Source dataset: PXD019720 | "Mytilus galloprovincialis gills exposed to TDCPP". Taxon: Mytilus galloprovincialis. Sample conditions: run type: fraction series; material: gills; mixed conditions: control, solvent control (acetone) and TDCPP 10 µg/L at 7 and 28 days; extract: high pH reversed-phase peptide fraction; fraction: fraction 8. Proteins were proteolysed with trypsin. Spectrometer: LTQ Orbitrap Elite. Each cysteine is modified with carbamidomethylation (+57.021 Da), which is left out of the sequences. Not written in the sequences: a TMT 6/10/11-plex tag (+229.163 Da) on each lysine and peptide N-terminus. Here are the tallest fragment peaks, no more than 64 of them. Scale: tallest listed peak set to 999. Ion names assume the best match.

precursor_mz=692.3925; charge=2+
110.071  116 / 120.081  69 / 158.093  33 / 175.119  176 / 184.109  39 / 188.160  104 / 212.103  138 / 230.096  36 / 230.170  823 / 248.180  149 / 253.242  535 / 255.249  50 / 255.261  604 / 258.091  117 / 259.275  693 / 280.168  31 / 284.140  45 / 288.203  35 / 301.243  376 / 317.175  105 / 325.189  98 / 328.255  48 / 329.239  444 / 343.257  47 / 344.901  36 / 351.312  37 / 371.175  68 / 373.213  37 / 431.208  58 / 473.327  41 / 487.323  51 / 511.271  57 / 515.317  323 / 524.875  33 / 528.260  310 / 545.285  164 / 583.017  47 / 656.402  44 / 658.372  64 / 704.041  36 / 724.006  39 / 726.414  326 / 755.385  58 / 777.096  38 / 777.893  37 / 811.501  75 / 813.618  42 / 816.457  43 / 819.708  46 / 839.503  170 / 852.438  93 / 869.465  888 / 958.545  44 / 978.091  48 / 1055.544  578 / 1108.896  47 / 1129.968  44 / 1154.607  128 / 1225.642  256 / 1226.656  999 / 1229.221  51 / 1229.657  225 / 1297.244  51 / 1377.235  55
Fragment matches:
m/z 158.09: y1-NH3
m/z 175.12: y1
m/z 230.17: whole tag
m/z 288.20: y2
m/z 301.24: a1
m/z 325.19: int PNL
m/z 329.24: b1
m/z 371.18: int LPC
m/z 431.21: y3-NH3
m/z 487.32: a2
m/z 515.32: b2
m/z 528.26: y4-NH3
m/z 545.29: y4
m/z 658.37: y5
m/z 726.41: b4
m/z 755.39: y6-NH3
m/z 811.50: a5
m/z 839.50: b5
m/z 852.44: y7-NH3
m/z 869.47: y7
m/z 1055.54: y8
Best match: VWPNLPCLR (prob. 99%)
Cleavages seen: 6 of 8 | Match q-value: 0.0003 | From protein: long-chain-fatty-acid--CoA ligase (MGAL_10B048638, A0A8B6BSQ7) | Position in protein: 374-382 | Neutral mass: 1382.770 Da